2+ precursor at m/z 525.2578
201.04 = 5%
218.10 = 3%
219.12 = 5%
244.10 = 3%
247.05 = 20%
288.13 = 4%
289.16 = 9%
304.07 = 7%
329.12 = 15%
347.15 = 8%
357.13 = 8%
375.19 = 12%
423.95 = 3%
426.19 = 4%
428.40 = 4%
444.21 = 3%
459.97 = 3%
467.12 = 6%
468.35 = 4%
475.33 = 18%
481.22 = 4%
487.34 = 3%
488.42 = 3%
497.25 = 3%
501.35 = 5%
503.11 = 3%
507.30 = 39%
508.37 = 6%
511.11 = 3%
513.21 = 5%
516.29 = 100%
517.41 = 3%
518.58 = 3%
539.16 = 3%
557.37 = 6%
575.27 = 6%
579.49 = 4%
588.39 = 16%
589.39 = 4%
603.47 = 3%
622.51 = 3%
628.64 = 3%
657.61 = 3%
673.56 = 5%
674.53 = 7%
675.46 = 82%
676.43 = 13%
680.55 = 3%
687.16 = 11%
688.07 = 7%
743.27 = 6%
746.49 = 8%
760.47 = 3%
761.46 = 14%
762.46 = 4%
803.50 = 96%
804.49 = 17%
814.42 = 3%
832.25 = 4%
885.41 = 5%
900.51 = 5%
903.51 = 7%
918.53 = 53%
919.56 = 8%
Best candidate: MDGASLWAAK
P(correct): 0.99
Formula: C46H72N12O14S | Calculated mass: 1048.5012 Da | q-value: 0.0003 | Order not shown by the fragments: none
Ions assigned: 219.12 (a2+) | 247.05 (b2+) | 289.16 (y3+) | 304.07 (b3+) | 347.15 (a4+) | 357.13 (b4-H2O+) | 375.19 (b4+) | 444.21 (b5-H2O+) | 475.33 (y4+) | 516.29 (parent-H2O++) | 557.37 (b6-H2O+) | 575.27 (b6+) | 588.39 (y5+) | 589.39 (y5+ iso1) | 675.46 (y6+) | 676.43 (y6+ iso1) | 746.49 (y7+) | 761.46 (b7+) | 762.46 (b7+ iso1) | 803.50 (y8+) | 804.49 (y8+ iso1) | 814.42 (b8-H2O+) | 885.41 (b9-H2O+) | 900.51 (y9-H2O+) | 903.51 (b9+) | 918.53 (y9+) | 919.56 (y9+ iso1)

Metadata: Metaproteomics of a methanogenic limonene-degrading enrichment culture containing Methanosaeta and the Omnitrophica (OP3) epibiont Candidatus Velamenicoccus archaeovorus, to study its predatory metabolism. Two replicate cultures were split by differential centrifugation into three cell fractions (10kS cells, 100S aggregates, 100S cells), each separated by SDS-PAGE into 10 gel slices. Proteins were digested with trypsin. Note that the data were acquired on LTQ Orbitrap Velos with CID fragmentation. Fragment masses are of low resolution, good to about 0.5 m/z.